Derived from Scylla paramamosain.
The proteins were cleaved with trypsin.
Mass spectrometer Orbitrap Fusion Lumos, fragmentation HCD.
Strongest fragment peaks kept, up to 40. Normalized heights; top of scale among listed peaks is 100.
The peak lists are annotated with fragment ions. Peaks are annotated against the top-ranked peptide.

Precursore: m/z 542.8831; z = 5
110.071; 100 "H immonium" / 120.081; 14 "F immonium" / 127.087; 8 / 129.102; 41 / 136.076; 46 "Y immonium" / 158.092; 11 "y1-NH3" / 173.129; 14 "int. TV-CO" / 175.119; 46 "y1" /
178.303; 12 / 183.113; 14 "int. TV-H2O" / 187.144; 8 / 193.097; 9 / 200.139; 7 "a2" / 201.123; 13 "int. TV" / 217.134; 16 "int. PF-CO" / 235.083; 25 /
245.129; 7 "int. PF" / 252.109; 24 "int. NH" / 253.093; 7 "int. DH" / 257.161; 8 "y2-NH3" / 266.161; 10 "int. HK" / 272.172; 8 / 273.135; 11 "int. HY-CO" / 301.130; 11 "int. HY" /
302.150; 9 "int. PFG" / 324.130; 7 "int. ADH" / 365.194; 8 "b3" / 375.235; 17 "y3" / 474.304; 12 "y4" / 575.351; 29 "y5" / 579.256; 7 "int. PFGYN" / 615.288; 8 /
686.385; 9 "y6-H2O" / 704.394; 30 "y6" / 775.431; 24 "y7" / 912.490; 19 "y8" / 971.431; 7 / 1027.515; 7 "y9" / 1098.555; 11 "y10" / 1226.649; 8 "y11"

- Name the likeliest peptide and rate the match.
  LNHKPFGYNIHYKADHAETVTVR, firm

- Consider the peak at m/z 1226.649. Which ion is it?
  m/z 1226.649 corresponds to y11, i.e. the last 11 residues (KADHAETVTVR), charge 1+.

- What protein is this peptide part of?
  Tyrosinase copper-binding domain-containing protein (O3P69_004988, A0AAW0UDF1), residues 467 to 489 (shared; other genes: 1).

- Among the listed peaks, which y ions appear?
  y1, y3, y4, y5, y6, y7, y8, y9, y10 and y11.